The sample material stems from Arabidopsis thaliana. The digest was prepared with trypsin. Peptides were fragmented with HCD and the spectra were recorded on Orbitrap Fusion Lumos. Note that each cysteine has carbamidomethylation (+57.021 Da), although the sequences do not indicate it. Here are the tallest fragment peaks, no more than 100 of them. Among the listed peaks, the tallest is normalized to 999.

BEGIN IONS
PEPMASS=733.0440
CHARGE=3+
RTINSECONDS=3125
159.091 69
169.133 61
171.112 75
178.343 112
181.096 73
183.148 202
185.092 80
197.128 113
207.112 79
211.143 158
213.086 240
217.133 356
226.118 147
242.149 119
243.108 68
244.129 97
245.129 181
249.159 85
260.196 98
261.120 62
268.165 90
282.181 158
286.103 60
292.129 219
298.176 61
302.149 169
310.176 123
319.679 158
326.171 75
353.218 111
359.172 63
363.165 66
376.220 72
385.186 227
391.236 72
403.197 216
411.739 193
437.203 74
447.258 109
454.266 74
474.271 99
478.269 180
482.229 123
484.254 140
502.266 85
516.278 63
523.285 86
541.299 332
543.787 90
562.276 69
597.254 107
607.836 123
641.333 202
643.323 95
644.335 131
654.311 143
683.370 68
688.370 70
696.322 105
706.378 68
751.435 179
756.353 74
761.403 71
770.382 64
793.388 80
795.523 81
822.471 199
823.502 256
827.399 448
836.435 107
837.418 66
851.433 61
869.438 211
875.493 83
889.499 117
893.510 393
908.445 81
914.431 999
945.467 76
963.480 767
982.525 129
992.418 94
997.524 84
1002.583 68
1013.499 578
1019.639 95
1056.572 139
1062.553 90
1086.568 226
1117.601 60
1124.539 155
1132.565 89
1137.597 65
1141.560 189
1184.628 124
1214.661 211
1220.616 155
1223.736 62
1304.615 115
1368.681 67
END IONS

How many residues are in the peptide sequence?
The peptide has 20 residues.

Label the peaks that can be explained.
- b2-H2O, 226.118
- b2, 244.129
- y2, 260.196
- int PIA, 282.181
- int SPL, 298.176
- b6 2+, 319.679
- int PIAA, 353.218
- int AYQ, 363.165
- b7 2+, 376.220
- y3, 391.236
- b8 2+, 411.739
- b9 2+, 447.258
- y4, 478.269
- int PIAAY, 516.278
- b5-H2O, 523.285
- b5, 541.299
- y10-H2O 2+, 562.276
- y5, 641.333
- b7, 751.435
- y6, 770.382
- b8, 822.471
- y7, 827.399
- b16-H2O 2+, 851.433
- b9-H2O, 875.493
- b9, 893.510
- y8, 914.431
- y9, 1013.499
- b10, 1056.572
- y10-NH3, 1124.539
- y10, 1141.560
- b11, 1184.628
- y11, 1304.615

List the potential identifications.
{"DKSPLPIAAYQVSGEYSMIK": 0.99}

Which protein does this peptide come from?
Delta-aminolevulinic acid dehydratase 1, chloroplastic (HEMB1, Q9SFH9), residues 365 to 384; the same sequence is also encoded elsewhere (other genes: 1).

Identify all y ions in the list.
y2, y3, y4, y5, y6, y7, y8, y9, y10 and y11.

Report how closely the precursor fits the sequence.
-1.6 ppm, based on a calculated m/z of 733.0452.